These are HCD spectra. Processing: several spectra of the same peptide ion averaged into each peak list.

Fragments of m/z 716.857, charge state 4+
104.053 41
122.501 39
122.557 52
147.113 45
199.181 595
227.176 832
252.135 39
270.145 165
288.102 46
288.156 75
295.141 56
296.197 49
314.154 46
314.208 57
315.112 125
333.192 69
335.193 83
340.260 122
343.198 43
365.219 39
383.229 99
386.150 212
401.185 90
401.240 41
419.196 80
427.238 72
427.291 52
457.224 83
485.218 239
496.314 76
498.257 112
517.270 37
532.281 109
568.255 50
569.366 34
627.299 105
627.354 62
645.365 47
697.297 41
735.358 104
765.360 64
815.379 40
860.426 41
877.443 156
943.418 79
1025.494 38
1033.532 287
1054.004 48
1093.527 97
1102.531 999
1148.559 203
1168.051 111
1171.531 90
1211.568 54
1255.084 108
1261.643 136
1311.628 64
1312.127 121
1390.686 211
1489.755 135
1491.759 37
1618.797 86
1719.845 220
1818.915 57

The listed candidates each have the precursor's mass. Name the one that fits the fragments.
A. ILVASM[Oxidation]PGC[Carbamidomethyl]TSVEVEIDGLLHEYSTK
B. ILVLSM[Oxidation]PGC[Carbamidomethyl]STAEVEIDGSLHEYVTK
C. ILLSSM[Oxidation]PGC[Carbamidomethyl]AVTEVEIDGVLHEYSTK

ILLSSM[Oxidation]PGC[Carbamidomethyl]AVTEVEIDGVLHEYSTK, candidate C.

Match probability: 99%
Marked peaks:
104.053 → imm(M)
147.113 → y1
199.181 → a2
227.176 → b2
270.145 → LSS-H2O internal
288.156 → LSS internal
296.197 → LLS-H2O internal
314.154 → y5²⁺
314.208 → LLS internal
315.112 → PGC[Carbamidomethyl] internal
335.193 → y3
340.260 → b3
386.150 → PGC[Carbamidomethyl]A internal
401.240 → LLSS internal
427.291 → b4
457.224 → VEID internal
485.218 → PGC[Carbamidomethyl]AV internal
496.314 → b5-H2O
498.257 → y4
517.270 → y9²⁺
627.299 → y5
735.358 → y20³⁺
860.426 → y15²⁺
877.443 → y7
1025.494 → y18²⁺
1033.532 → y9
1054.004 → y19²⁺
1093.527 → y20-H2O²⁺
1102.531 → y20²⁺
1148.559 → y10
1261.643 → y11
1390.686 → y12
1489.755 → y13
1618.797 → y14
1719.845 → y15
1818.915 → y16